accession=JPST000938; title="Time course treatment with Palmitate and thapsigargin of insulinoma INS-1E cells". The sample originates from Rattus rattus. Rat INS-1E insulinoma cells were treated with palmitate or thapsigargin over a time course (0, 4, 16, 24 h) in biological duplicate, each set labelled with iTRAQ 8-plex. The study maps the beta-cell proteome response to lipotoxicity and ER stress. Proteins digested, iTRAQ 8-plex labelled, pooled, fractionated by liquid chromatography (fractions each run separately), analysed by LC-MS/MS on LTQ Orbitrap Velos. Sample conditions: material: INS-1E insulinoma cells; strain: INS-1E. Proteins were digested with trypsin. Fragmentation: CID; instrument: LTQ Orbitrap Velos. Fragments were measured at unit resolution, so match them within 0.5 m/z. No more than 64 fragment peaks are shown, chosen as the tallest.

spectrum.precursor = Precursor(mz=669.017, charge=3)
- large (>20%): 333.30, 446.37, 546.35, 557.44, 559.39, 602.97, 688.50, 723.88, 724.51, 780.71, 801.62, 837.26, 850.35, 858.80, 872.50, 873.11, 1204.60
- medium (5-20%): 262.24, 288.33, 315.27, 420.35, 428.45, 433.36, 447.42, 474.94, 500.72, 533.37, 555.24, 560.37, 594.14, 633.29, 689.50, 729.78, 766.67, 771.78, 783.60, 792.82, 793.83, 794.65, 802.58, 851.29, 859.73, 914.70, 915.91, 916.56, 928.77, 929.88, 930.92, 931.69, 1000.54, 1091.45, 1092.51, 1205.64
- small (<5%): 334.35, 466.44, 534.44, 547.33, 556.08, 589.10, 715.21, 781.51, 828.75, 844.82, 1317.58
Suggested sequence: [+304.2054]-GAGT[-18.0106]DENC[+57.0215]LIEILASR
Match probability: 55%
Other candidates: [+304.2054]-GAGTDE[-18.0106]NC[+57.0215]LIEILASR (20%); [+304.2054]-GAGTD[-18.0106]ENC[+57.0215]LIEILASR (15%)
Observed mass: 2004.029 Da
Explained peaks for the first candidate: y2 +SR = 262.24; y3 +A = 333.30; y4 +L = 446.37; y5 +I = 559.39; y6 +E = 688.50; y7 +I = 801.62; y8 +L = 914.70; b2 +[+304.2054]-GA = 433.36; b8 = 1091.45; b8++ = 546.35; b9 +L = 1204.60; b9++ = 602.97; b11++ +IE = 723.88; b12++ +I = 780.71; b13++ +L = 837.26; b14++ +A = 872.50; y3-H2O = 315.27; y4-H2O = 428.45; y7-H2O = 783.60; y4 13C = 447.42; y5 13C = 560.37; y6 13C = 689.50; y7 13C = 802.58; b8 13C = 1092.51; b9 13C = 1205.64